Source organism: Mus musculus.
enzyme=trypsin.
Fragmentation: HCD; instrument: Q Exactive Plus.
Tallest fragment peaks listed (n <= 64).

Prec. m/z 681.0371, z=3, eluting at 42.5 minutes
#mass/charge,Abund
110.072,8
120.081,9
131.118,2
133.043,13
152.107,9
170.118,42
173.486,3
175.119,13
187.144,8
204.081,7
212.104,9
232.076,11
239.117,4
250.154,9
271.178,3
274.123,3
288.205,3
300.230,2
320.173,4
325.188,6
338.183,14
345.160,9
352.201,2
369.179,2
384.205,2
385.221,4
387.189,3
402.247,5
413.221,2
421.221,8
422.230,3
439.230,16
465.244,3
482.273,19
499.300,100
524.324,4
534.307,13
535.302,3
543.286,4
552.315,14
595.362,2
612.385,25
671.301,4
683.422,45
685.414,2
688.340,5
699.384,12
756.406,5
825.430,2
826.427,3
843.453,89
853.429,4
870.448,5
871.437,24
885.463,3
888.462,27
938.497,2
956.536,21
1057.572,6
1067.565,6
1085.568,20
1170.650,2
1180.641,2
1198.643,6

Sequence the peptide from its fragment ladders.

Precursor record: m/z 681.0371 | charge 3+ | neutral mass 2040.089 Da.

We read the y series from the C-terminus, starting from water plus a proton (19.018):
y1 175.119: +156.101 = R
y2 288.205: +113.086 = L/I
y3 402.247: +114.042 = N
y4 499.300: +97.053 = P
y5 612.385: +113.085 = L/I
y6 683.422: +71.037 = A
y7 843.453: +160.031 = C(+57.02)
y8 956.536: +113.083 = L/I
Gap from the last y ion to MH+: 1084.56 = a gap, not read here

b series read N-terminus first; origin at a proton (1.007):
b? 338.183: +337.176 = a gap, not read here
b? 439.230: +101.047 = T
b? 552.315: +113.085 = L/I
b? 699.384: +147.069 = F
b? 756.406: +57.022 = G
b? 871.437: +115.031 = D
b? 1085.568: +214.131 = maybe L/I + T; order not shown
b? 1198.643: +113.075 = L/I

The steps fix [337.176 Da]TLFGD[214.131 Da]LC[Carbamidomethyl]ALPNLR, where a mass stands for residues that they leave open. Leu and Ile weigh the same, so both are written L.

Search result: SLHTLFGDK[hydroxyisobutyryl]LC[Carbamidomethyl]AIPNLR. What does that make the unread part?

SLH weighs 337.175, for the gap of 337.176.
K[hydroxyisobutyryl] weighs 214.132, for the gap of 214.131.
The whole peptide comes to 2040.083 Da, against 2040.089 measured.

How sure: probable
Fragment assignments: 175.12 = y1, 288.21 = y2, 402.25 = y3, 499.30 = y4, 250.15 = y4^2, 612.39 = y5, 683.42 = y6, 843.45 = y7, 422.23 = y7^2, 956.54 = y8, 338.18 = b3, 439.23 = b4, 552.32 = b5, 699.38 = b6, 756.41 = b7, 871.44 = b8, 1085.57 = b9, 543.29 = b9^2, 1198.64 = b10, 271.18 = y2-NH3, 385.22 = y3-NH3, 482.27 = y4-NH3, 595.36 = y5-NH3, 826.43 = y7-NH3, 320.17 = b3-H2O, 421.22 = b4-H2O, 534.31 = b5-H2O, 853.43 = b8-H2O, 1067.57 = b9-H2O, 1180.64 = b10-H2O, 524.32 = a5, 1057.57 = a9, 1170.65 = a10, 204.08 = internal-C[Carbamidomethyl]A-CO, 212.10 = internal-PN, 232.08 = internal-C[Carbamidomethyl]A, 274.12 = internal-LC[Carbamidomethyl], 325.19 = internal-IPN, 345.16 = internal-LC[Carbamidomethyl]A, 352.20 = internal-LHT, 387.19 = internal-GDK[hydroxyisobutyryl], 110.07 = Imm-H, 120.08 = Imm-F, 133.04 = Imm-C(cam)